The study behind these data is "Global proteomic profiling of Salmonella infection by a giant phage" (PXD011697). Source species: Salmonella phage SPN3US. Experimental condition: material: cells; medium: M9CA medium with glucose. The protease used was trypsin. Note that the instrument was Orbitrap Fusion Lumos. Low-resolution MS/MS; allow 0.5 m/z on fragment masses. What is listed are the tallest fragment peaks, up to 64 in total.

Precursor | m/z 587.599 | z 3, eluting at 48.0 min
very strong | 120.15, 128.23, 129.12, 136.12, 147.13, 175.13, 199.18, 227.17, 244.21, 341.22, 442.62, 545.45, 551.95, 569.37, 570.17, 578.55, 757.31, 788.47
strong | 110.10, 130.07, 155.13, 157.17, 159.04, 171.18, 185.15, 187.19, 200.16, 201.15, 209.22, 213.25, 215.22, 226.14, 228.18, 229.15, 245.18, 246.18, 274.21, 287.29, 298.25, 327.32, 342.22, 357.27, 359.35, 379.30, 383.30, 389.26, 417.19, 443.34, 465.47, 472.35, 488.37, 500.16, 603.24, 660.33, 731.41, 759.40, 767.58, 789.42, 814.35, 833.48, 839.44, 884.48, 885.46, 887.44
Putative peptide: TTDGLC(cam)LDAGPDQQNR [0.99]
Annotation:
ion	m/z
y1-H2O	157.17
y1	175.13
b2-H2O	185.15
y3++	209.22
b4-H2O	357.27
y3	417.19
y8++	443.34
b5	488.37
y4	545.45
y5	660.33
y6	757.31
y7	814.35